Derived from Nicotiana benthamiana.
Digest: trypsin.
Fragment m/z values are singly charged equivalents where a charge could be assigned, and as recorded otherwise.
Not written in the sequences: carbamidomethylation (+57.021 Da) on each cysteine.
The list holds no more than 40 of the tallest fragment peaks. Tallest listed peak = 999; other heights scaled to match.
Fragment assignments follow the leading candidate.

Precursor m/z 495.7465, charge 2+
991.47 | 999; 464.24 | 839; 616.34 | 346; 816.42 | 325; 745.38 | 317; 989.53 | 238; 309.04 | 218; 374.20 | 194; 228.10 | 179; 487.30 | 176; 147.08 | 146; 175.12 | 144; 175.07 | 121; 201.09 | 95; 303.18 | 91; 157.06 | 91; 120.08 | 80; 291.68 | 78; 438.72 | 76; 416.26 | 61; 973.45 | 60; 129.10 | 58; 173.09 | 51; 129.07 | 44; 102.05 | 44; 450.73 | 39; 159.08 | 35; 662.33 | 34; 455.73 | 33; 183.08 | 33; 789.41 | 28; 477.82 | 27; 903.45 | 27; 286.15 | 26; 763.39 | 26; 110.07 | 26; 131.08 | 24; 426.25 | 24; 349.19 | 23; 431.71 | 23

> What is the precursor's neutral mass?
989.478 Da [(m/z − 1.00728) × 2].

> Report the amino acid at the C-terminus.
Arginine [R].

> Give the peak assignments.
y1 +R 175.12, y2 +Q 303.18, y3 +I 416.26, y4 +A 487.30, y5 +E 616.34, y6 +E 745.38, y7 +A 816.42, y8 +S 903.45, b2 +SS 175.07, y2-NH3 286.15, b2-H2O 157.06, b3-H2O 228.10, a2 147.08, imm E 102.05

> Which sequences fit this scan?
SSAEEAIQR
Reliability: firm